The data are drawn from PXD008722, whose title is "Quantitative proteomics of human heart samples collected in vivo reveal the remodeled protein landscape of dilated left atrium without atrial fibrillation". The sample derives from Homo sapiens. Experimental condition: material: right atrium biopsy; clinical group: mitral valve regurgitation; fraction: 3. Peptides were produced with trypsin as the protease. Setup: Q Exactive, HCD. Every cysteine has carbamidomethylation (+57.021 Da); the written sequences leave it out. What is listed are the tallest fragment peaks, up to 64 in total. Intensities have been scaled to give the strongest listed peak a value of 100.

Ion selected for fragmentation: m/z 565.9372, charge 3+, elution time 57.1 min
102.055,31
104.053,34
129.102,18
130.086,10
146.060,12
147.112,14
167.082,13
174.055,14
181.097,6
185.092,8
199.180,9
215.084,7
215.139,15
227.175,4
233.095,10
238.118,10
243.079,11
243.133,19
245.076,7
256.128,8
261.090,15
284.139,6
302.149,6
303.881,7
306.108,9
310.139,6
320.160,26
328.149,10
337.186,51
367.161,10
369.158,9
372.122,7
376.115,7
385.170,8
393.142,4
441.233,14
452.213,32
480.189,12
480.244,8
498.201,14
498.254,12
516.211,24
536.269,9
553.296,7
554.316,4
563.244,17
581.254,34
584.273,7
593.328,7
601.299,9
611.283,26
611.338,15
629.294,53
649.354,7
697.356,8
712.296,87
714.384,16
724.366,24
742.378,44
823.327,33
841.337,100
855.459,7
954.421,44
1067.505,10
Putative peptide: MGPTELLIEMEDW[+3.9949]K
Conf.: 0.90
Next best: none found
Molecular formula: C74H118N16O25S2 | Calculated mass: 1694.7895 Da | Explained intensity: 83% | Bond coverage: 9 of 13 | Organism: Homo sapiens | Order not shown by the fragments: M1-E5
Assignments:
| m/z | ion |
|---|---|
| 102.055 | Imm-E |
| 104.053 | Imm-M |
| 129.102 | y(1)-H2O |
| 130.086 | y(1)-NH3 |
| 147.112 | y(1) |
| 199.180 | int(LL-CO) |
| 215.139 | int(EL-CO) |
| 227.175 | int(LL) |
| 233.095 | int(EM-CO) |
| 238.118 | int(GPT-H2O) |
| 243.079 | int(EM-H2O) |
| 243.133 | int(EL) |
| 245.076 | int(ED) |
| 256.128 | int(GPT) |
| 261.090 | int(EM) |
| 306.108 | int(DW[+3.9949]) |
| 310.139 | int(PTE-H2O) |
| 320.160 | y(2)-NH3 |
| 328.149 | int(PTE) |
| 337.186 | y(2) |
| 369.158 | b(4)-H2O |
| 376.115 | int(MED) |
| 385.170 | int(GPTE) |
| 441.233 | int(PTEL) |
| 452.213 | y(3) |
| 498.201 | b(5)-H2O |
| 516.211 | b(5) |
| 554.316 | int(PTELL) |
| 563.244 | y(4)-H2O |
| 581.254 | y(4) |
| 601.299 | a(6) |
| 611.283 | b(6)-H2O |
| 629.294 | b(6) |
| 712.296 | y(5) |
| 714.384 | a(7) |
| 724.366 | b(7)-H2O |
| 742.378 | b(7) |
| 823.327 | y(6)-H2O |
| 841.337 | y(6) |
| 855.459 | b(8) |
| 954.421 | y(7) |
| 1067.505 | y(8) |